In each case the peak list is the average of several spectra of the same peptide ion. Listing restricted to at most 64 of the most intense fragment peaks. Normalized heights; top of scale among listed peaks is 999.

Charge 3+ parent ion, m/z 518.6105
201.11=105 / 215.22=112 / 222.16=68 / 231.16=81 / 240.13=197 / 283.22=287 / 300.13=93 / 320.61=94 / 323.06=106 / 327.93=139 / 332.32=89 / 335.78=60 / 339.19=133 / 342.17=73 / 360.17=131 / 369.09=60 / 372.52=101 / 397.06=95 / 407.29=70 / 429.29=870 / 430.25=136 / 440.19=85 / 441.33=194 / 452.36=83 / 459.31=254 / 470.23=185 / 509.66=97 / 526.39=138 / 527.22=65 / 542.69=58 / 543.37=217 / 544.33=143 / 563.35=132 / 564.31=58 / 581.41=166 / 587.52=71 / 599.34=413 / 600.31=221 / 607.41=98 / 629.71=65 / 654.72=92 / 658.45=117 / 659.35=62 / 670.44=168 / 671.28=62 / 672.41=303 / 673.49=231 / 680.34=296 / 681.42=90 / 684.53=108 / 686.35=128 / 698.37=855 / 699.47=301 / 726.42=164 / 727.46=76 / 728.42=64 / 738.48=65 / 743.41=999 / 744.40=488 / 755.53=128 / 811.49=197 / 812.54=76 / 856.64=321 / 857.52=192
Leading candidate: E(pyro)KTEEVIAENPGKK
ID confidence: 0.99
Chemical formula: C67H112N18O24
Calculated monoisotopic mass: 1552.8097 Da
Matched intensity: 62%
Backbone bonds with an ion: 10 of 13
Residues whose order the peaks leave open: E1-K2, G12-K14
Fragment ions: {"y4++": 215.22, "b2-H2O": 222.16, "b2": 240.13, "b5++": 300.13, "y3": 332.32, "y7++": 372.52, "y4": 429.29, "y4 M+1": 430.25, "b4": 470.23, "y10++": 542.69, "y5": 543.37, "b10++": 563.35, "b5": 599.34, "y11++": 607.41, "y6": 672.41, "b6-H2O": 680.34, "b6-H2O M+1": 681.42, "b6": 698.37, "b6 M+1": 699.47, "y7-NH3": 726.42, "y7-NH3 M+1": 727.46, "y7": 743.41, "y7 M+1": 744.40, "b7": 811.49, "b7 M+1": 812.54, "y8": 856.64, "y8 M+1": 857.52}

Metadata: Organism of origin: Escherichia coli. Note that fragmentation was by HCD. Fragments were measured at unit resolution, so match them within 0.5 m/z.